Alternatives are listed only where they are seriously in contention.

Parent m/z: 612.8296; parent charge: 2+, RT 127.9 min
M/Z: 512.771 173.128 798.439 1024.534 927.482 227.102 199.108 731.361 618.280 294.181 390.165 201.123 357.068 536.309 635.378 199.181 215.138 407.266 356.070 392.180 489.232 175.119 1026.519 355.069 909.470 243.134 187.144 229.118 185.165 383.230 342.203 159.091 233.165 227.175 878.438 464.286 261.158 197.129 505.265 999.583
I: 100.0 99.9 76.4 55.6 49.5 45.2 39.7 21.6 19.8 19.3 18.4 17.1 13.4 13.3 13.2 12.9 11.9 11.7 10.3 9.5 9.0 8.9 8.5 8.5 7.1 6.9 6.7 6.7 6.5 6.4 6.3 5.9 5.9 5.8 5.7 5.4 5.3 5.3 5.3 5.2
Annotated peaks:
m/z 294.181: y2 +FK
m/z 407.266: y3 +L
m/z 536.309: y4 +E
m/z 635.378: y5 +V
m/z 798.439: y6 +Y
m/z 927.482: y7 +E
m/z 1024.534: y8 +P
m/z 512.771: y8²⁺
m/z 201.123: b2 +SI
m/z 909.470: y7-H2O
m/z 173.128: a2
m/z 199.108: internal-PE-CO
m/z 215.138: internal-EL-CO
m/z 227.102: internal-PE
m/z 229.118: internal-VE
m/z 233.165: internal-LF-CO
m/z 243.134: internal-EL
m/z 261.158: internal-LF
m/z 342.203: internal-VEL
m/z 390.165: internal-PEY
m/z 392.180: internal-EYV
m/z 489.232: internal-PEYV
m/z 505.265: internal-YVEL
m/z 618.280: internal-PEYVE
m/z 731.361: internal-PEYVEL
Peptide call: SIPEYVELFK 0.99
Modifications: none
Elemental formula: C59H89N11O17
Intensity explained: 85%
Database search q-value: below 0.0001
Source protein: Cytochrome c peroxidase (cpx, O66533)
Protein positions: 150-159
Organism: Aquifex aeolicus
Neutral mass: 1223.645 Da

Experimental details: The analysed material came from Aquifex aeolicus. Sample details: strain: VF5; material: cells; medium: SME mineral medium with thiosulfate under H2/CO2; time: late exponential phase; extract: total protein extract (5% SDS), S-Trap digestion. Proteolytic enzyme: trypsin. Spectra were recorded on Q Exactive using HCD fragmentation.